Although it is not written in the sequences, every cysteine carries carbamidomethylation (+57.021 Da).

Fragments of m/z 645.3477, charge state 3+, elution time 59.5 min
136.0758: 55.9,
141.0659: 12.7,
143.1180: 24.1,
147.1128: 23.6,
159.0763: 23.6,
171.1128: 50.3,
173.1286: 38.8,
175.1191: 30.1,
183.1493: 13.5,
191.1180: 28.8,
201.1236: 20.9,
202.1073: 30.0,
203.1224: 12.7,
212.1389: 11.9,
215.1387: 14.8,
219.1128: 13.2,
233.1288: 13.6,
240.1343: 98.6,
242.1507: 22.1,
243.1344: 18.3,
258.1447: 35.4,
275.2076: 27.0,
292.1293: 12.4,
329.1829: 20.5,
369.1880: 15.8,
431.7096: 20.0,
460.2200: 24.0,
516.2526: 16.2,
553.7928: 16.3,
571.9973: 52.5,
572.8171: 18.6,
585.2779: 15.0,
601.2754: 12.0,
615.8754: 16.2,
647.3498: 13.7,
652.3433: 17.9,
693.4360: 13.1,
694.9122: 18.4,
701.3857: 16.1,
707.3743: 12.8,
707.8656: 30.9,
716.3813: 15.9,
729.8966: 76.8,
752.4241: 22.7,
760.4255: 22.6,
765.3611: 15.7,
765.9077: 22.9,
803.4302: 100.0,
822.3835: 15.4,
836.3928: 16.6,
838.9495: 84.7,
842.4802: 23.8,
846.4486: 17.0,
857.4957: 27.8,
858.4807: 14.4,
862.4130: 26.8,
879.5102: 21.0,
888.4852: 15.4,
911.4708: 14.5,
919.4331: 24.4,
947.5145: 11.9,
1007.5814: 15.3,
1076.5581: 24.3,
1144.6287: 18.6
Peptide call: GTVAFGSGLHQWGFTLKK
Match probability: 0.99
Modifications: none
Chemical formula: C91H136N24O23
Calculated mass: 1933.0210 Da
Bonds covered: 10 of 17
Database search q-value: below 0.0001
Protein match: EF2, translation elongation factor 2 (EF2, D7FZQ6)
Observed mass: 1933.021 Da
Order not fixed by the main ion series: G1-T2, S7-L9, H10-Q11, G13-L16
Annotation: 141.07: b(2)-H2O+, 147.11: y(1)+, 159.08: b(2)+, 240.13: b(3)-H2O+, 258.14: b(3)+, 275.21: y(2)+, 292.13: int FGS, 329.18: b(4)+, 572.82: y(9)++, 693.44: y(6)+, 701.39: y(12)++, 729.90: y(13)++, 765.36: b(15)-NH3++, 803.43: y(14)++, 838.95: y(15)++, 879.51: y(7)+, 888.49: y(16)++, 1144.63: y(9)+

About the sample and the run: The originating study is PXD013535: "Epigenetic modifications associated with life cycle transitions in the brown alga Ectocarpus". Species: Ectocarpus siliculosus. Sample details: strain: Ec32; material: histones from isolated nuclei; extract: acid-extracted histones, SDS-PAGE gel band, protease digest. The digestion used trypsin. For these measurements the instrument was Q Exactive HF-X and fragmentation was done by HCD.